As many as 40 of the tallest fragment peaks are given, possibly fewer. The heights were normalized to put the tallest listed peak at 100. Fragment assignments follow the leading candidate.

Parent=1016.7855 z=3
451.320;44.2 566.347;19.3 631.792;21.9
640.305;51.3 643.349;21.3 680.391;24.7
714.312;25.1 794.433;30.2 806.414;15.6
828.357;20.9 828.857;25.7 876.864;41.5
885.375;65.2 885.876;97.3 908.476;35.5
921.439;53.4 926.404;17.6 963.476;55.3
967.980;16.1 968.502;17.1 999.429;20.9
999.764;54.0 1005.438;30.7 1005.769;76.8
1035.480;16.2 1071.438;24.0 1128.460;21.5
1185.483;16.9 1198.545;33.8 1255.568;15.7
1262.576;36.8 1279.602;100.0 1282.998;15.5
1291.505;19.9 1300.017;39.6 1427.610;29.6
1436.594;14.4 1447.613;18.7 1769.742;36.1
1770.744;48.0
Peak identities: y1 451.320 | y2 566.347 | y8-NH3++ 631.792 | y8++ 640.305 | b3 643.349 | y3 680.391 | b10++ 714.312 | y4 794.433 | b4 806.414 | b12++ 828.357 | b12++ isotope 828.857 | b13-NH3++ 876.864 | b13++ 885.375 | b13++ isotope 885.876 | y5 908.476 | b5 921.439 | b6 1035.480 | b7 1198.545 | b8 1255.568 | y8-NH3 1262.576 | y8 1279.602 | b10 1427.610 | b13 1769.742 | b13 isotope 1770.744
Top hit: [+304.2071]-SNHYDNYGGDNNNPC[+57.0215]NNNNDK[+304.2071]
Assignment confidence: confident
Mods: a TMTpro tag on the N-terminus, carbamidomethylation on C15 and a TMTpro tag on K21 | Elemental formula: C111[13C]14H184N36[15N]4O47S | Theoretical neutral mass: 3047.3309 Da | Mass error: +1.2 ppm | Bond coverage: 14 of 20 | Protein's organism: Plasmodium falciparum | Residues the ladder does not order: S1-H3, G9-D10, P14-N16

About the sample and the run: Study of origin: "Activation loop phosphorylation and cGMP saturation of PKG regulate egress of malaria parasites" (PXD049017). This sample is of Plasmodium falciparum 3D7 origin. Sample conditions: strain: 3D7; material: schizonts; treatment: compound 2 for 2 h then washout for 15 min; extract: phosphopeptides (SMOAC TiO2 and Fe-NTA), high pH reversed-phase fraction; tmt mix: PKG-GFP control, pkg T695A and pkg T695E lines (rapamycin treated), 3 biological x 2 technical replicates; fraction: 4. Protease for the digest: trypsin. Instrument: Orbitrap Eclipse; fragmentation: CID.